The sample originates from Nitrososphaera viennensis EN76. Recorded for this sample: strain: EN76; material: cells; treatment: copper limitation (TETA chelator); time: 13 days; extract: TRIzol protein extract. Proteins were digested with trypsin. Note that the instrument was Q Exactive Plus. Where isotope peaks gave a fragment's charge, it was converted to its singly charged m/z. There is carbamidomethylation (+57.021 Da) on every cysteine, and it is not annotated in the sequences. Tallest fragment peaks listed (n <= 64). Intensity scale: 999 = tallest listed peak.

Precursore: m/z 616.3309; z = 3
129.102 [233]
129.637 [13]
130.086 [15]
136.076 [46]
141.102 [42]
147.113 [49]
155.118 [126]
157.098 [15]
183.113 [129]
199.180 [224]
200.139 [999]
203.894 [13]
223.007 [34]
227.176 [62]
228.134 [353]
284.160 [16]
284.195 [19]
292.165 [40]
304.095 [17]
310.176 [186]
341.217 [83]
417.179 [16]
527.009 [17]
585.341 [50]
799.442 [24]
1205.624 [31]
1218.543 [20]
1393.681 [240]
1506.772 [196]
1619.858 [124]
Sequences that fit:
#1 NIILGMDYKDVFKYK (confidence 0.99)
Modified residues: none
Chemical formula: C87H135N19O23S
Precursor error: +0.5 ppm
Intensity explained: 88%
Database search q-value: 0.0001
Protein: Uncharacterized protein (NVIE_006130, A0A060HML3)
Position in protein: 156-170
Observed mass: 1845.971 Da
Order taken from the database: N1-I2, G5-M6, D7-K9, D10-V11, F12-K13
Marked peaks:
129.10 → y1-H2O
130.09 → y1-NH3
136.08 → imm. Y
147.11 → y1
199.18 → int. II-CO
200.14 → a2
227.18 → int. II
228.13 → b2
284.20 → int. ILG
292.17 → y2-H2O
304.10 → int. GMD
310.18 → y2
341.22 → b3
417.18 → int. LGMD
585.34 → y4
799.44 → y6
1205.62 → y9
1393.68 → y11
1506.77 → y12
1619.86 → y13